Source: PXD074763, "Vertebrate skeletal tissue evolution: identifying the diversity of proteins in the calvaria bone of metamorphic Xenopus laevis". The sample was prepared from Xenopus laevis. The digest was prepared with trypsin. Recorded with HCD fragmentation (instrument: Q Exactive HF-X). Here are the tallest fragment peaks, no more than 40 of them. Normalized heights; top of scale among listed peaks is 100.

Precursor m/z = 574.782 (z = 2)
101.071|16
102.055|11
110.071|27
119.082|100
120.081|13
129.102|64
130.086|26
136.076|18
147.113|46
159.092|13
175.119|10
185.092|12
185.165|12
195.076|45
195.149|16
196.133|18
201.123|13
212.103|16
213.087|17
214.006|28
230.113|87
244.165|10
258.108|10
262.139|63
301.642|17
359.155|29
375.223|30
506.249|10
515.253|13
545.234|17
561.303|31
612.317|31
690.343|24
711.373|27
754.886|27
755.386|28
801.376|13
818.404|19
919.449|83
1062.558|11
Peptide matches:
1) TQTQEWIDK (confidence 0.99)
Explained intensity: 57%; Bonds covered: 7 of 8; Residues whose order the peaks leave open: T1-Q2
Ion assignments: [(147.11, "y1"), (262.14, "y2"), (375.22, "y3"), (561.30, "y4"), (690.34, "y5"), (818.40, "y6"), (919.45, "y7"), (230.11, "b2"), (129.10, "y1-H2O"), (130.09, "y1-NH3"), (801.38, "y6-NH3"), (515.25, "y8-H2O^2+"), (212.10, "b2-H2O"), (213.09, "b2-NH3"), (258.11, "int(QE)"), (359.16, "int(TQE)"), (545.23, "int(TQEW)"), (101.07, "Imm-Q"), (102.06, "Imm-E"), (159.09, "Imm-W")]